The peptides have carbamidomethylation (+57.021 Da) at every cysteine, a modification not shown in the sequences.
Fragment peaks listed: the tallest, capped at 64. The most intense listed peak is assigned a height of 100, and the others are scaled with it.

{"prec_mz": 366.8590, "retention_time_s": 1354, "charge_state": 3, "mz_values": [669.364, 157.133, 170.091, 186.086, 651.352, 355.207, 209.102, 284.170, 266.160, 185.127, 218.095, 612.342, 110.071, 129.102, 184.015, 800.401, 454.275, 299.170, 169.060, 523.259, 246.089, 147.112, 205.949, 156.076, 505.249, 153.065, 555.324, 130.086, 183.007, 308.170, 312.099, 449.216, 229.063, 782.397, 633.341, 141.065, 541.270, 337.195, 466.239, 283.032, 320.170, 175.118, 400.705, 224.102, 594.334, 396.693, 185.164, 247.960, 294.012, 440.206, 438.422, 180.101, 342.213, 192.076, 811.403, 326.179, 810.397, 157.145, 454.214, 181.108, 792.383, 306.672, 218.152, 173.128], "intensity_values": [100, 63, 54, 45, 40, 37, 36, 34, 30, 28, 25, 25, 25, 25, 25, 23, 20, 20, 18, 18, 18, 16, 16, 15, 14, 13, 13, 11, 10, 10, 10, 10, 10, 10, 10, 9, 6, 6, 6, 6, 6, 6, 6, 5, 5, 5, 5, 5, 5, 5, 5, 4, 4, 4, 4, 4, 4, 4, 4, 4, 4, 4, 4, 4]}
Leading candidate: LANMGGTVAHK
Conf.: 0.99
Lower-ranked matches: nothing close
Chemical formula: C46H79N15O14S
Calculated monoisotopic mass: 1097.5652 Da
Intensity explained: 68%
Cleavages seen: 9 of 10
Measured neutral mass: 1097.555 Da
Order not shown by the fragments: L1-A2
Ion assignments: imm(H) = 110.071, y1-H2O = 129.102, y1-NH3 = 130.086, y1 = 147.112, a2 = 157.133, internal AH-CO = 181.108, b2 = 185.127, internal AN = 186.086, internal AH = 209.102, internal NM-CO = 218.095, internal NM = 246.089, y2-H2O = 266.160, y2 = 284.170, b3 = 299.170, y6^2+ = 306.672, internal VAH = 308.170, y7-H2O^2+ = 326.179, y3-H2O = 337.195, y3 = 355.207, y8^2+ = 400.705, y9-NH3^2+ = 449.216, y4 = 454.275, y5 = 555.324, y6-H2O = 594.334, y6 = 612.342, y7-H2O = 651.352, y7 = 669.364, y8-H2O = 782.397, y8 = 800.401

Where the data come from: In terms of species, the sample is from Homo sapiens. For these spectra the fragmentation method was HCD.